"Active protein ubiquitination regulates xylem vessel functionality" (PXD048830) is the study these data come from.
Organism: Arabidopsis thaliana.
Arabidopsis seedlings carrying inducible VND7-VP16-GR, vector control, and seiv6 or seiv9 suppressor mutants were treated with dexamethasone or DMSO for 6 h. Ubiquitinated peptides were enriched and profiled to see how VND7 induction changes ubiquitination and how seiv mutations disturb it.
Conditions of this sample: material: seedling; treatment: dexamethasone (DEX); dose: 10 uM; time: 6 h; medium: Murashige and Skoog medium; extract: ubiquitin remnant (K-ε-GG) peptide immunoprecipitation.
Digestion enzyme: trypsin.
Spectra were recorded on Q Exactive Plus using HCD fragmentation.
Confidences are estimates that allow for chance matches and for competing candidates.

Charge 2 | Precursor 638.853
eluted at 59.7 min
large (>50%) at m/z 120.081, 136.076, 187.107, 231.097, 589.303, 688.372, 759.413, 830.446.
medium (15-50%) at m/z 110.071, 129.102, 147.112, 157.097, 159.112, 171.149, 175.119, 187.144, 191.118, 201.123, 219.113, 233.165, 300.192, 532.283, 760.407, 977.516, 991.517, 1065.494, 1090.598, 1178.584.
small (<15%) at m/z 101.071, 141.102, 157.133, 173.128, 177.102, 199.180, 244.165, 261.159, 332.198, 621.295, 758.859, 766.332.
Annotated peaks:
y1: 175.119
y5: 532.283
y6: 589.303
y7: 688.372
y8: 759.413
y9: 830.446
y10: 977.516
y11: 1090.598
b2: 187.107
b3: 300.192
a2: 159.112
int. VG-CO: 129.102
int. VG: 157.097
int. FA-CO: 191.118
int. FA: 219.113
int. LF-CO: 233.165
int. LF: 261.159
int. LFA: 332.198
Q immonium: 101.071
F immonium: 120.081
ID: SVLFAAVGTAGQR [secure, 99%]
Mods: none
Elemental formula: C56H93N17O17
Monoisotopic mass: 1275.6935 Da
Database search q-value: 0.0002
From protein: Aldehyde dehydrogenase family 7 member B4 (ALDH7B4, Q9SYG7)
Position in protein: 287-299
Organism: Arabidopsis thaliana
Neutral mass: 1275.691 Da